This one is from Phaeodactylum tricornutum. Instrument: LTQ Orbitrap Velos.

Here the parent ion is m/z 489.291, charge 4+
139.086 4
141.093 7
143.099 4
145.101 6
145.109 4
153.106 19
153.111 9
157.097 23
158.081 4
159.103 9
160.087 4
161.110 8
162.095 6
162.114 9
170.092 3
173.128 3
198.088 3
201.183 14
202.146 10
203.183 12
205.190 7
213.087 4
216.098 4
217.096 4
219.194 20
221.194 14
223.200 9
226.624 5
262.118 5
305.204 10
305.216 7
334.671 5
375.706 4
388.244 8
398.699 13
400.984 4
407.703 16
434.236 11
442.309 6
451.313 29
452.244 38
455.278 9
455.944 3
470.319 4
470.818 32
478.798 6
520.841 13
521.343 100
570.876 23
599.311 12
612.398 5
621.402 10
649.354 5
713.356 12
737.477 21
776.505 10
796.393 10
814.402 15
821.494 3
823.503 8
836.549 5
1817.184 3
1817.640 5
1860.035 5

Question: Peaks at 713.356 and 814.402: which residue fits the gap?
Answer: With a residue mass of 101.048, threonine (T) matches the gap of 101.046.

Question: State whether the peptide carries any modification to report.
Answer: The answer is yes: an iTRAQ 8-plex tag on the N-terminus, oxidation on M1, an iTRAQ 8-plex tag on K8 and an iTRAQ 8-plex tag on K9.

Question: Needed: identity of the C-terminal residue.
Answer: It is lysine (K).

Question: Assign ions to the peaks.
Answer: 451.313 -> y1 +K(itraq8); 442.309 -> y2^2 +K(itraq8); 470.818 -> y3^2 +G; 521.343 -> y4^2 +T; 570.876 -> y5^2 +V; 621.402 -> y6^2 +T; 452.244 -> b1 +(itraq8)-M(ox); 599.311 -> b2 +F; 713.356 -> b3 +N; 814.402 -> b4 +T; 612.398 -> y6-H2O^2; 649.354 -> b3-CH4SO; 796.393 -> b4-H2O; 198.088 -> internal NT-H2O; 216.098 -> internal NT; 262.118 -> internal FN

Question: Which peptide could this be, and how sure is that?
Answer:
- (itraq8)-M(ox)FNTVTGK(itraq8)K(itraq8) 99%

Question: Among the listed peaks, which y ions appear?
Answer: y1, y2, y3, y4, y5 and y6.

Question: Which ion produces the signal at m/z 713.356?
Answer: The peak at m/z 713.356 belongs to b3, i.e. the first 3 residues (MFN), charge 1+.

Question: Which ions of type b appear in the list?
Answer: b1, b2, b3 and b4.